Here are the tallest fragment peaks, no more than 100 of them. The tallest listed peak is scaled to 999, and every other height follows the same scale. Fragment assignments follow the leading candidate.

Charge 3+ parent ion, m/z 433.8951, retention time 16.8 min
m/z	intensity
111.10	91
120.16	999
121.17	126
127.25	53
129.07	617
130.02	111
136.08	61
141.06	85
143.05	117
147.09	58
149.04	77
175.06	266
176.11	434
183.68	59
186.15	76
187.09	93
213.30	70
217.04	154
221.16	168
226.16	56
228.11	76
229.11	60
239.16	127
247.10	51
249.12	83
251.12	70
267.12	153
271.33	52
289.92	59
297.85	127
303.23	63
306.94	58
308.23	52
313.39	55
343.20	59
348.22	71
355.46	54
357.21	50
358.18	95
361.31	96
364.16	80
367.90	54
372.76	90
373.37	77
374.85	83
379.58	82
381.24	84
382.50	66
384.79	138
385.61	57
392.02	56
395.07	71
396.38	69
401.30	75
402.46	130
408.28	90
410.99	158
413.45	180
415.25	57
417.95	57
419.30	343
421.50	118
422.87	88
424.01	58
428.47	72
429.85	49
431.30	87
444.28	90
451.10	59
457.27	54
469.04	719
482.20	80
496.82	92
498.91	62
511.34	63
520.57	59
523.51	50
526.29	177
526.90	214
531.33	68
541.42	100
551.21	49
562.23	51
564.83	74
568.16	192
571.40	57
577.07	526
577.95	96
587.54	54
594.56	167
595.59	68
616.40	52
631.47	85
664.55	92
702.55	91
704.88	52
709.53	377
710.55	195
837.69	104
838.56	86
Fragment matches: {"y1+ +R": 175.06, "y2+ +K": 303.23, "y3+ +Q": 431.30, "y4+ +Y": 594.56, "y4++": 297.85, "y5+ +D": 709.53, "y5++": 355.46, "y6+ +K": 837.69, "y6++": 419.30, "y7++ +V": 469.04, "y8++ +D": 526.29, "y9++ +T": 577.07, "b2+ +FT": 249.12, "b3+ +D": 364.16, "y3-H2O+": 413.45, "a2+": 221.16, "imm(F)": 120.16, "y4+ iso1": 595.59, "y5+ iso1": 710.55}
Shortlist:
- FTDVKDYQKR, firm
Formula: C58H90N16O18; Monoisotopic mass: 1298.6619 Da; Precursor mass error: +1.2 ppm; Share of listed intensity explained: 39%; Backbone bonds with an ion: 9 of 9; Neutral mass: 1298.663 Da; Residues the ladder does not order: none

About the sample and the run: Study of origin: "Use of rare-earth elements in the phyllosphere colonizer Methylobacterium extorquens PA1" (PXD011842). Source organism: Methylorubrum extorquens PA1. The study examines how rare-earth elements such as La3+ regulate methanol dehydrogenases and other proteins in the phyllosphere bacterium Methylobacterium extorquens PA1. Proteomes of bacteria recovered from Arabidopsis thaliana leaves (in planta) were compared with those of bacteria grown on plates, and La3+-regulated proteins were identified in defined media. The sample: strain: PA1; material: bacterial cells. Proteolysis: trypsin. MS instrument: Orbitrap Fusion | fragmentation: HCD. Expect fragment mass errors of up to 0.5 m/z.